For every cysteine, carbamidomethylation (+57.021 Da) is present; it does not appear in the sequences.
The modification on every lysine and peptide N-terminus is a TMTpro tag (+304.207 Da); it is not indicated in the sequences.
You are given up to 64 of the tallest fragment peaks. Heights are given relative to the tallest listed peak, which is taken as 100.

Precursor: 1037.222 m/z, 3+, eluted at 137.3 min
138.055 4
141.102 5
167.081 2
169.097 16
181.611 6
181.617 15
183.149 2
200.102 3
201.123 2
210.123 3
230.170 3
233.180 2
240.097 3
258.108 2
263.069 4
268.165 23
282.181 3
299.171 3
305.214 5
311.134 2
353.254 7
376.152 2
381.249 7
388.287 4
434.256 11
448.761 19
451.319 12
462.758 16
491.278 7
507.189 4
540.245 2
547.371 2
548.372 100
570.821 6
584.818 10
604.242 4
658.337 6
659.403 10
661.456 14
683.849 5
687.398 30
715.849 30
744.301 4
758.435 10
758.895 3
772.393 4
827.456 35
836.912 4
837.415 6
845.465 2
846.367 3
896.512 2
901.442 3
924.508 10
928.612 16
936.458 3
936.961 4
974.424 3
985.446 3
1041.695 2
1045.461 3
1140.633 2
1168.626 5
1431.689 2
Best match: EGPVAS(ph)PPFM(ox)DLEQAVLPAVIPK
Confidence: confident
PTMs: phosphorylation on S6 and oxidation on M10 | Formula: C127[13C]14H228N27[15N]4O42PS | Matched intensity: 63% | Cleavages seen: 9 of 22 | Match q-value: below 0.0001 | Protein: Serine/threonine-protein kinase WNK1 (WNK1, Q9H4A3) | Residues: 1973-1995 | Taxon: Homo sapiens | Observed mass: 3108.644 Da
Peaks accounted for:
internal PA-CO 141.102
internal PA 169.097
internal QA 200.102
internal EQ-H2O 240.097
internal EQ 258.108
internal M(ox)D 263.069
internal PVA 268.165
internal LPA 282.181
internal QAV 299.171
cleaved tag 305.214
internal M(ox)DL 376.152
internal AVLP 381.249
b1 434.256
y1 451.319
b2 491.278
internal PFM(ox)D 507.189
y2 548.372
internal PPFM(ox)D 604.242
a4 659.403
y3 661.456
b4 687.398
b5 758.435
b6-H3PO4 827.456
b7-H3PO4 924.508
y6 928.612
y7 1041.695
b9-H3PO4 1168.626

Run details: The sample was obtained from Homo sapiens. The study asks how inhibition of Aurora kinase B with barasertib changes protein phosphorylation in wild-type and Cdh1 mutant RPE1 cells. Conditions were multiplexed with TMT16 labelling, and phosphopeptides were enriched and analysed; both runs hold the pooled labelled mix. Recorded for this sample: strain: RPE1; material: cells; tmt mix: wild type and Cdh1 mutant, barasertib and untreated. The protein sample was treated with trypsin for digestion. Fragment spectra were generated by HCD and measured on Orbitrap Eclipse.